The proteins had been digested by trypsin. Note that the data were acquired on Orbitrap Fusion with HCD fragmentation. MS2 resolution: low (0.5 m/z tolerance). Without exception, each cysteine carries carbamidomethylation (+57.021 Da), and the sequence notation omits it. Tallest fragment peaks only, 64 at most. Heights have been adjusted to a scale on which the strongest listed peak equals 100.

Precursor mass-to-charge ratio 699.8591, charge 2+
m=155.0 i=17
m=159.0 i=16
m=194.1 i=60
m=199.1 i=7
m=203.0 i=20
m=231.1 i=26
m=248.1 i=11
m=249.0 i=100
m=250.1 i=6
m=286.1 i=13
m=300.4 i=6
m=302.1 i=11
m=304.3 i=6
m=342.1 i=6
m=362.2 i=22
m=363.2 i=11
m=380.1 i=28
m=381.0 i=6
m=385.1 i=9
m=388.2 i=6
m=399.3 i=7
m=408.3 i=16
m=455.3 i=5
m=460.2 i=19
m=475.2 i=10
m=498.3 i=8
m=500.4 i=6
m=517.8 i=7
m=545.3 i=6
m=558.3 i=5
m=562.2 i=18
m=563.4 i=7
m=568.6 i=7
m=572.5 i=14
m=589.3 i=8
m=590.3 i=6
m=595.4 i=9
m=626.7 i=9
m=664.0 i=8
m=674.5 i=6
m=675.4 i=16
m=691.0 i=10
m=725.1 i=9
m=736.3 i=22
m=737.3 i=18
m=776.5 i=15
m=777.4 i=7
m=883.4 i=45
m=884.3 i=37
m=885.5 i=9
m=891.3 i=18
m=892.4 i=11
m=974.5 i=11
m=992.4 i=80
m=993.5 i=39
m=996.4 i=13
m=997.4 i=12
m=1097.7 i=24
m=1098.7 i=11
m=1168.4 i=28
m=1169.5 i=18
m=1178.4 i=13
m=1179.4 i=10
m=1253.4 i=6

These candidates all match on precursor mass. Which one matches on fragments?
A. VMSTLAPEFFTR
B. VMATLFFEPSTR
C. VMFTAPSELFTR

B. The b and y ion matches total 2 for A, 11 for B and 2 for C.

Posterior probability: 0.99
Assigned peaks: 363.2: y3, 460.2: y4, 589.3: y5, 736.3: y6, 883.4: y7, 996.4: y8, 1168.4: y10, 231.1: b2, 302.1: b3, 385.1: b4-H2O, 498.3: b5-H2O, 203.0: a2, 691.0: precursor-H2O(2+), 1169.5: y10+i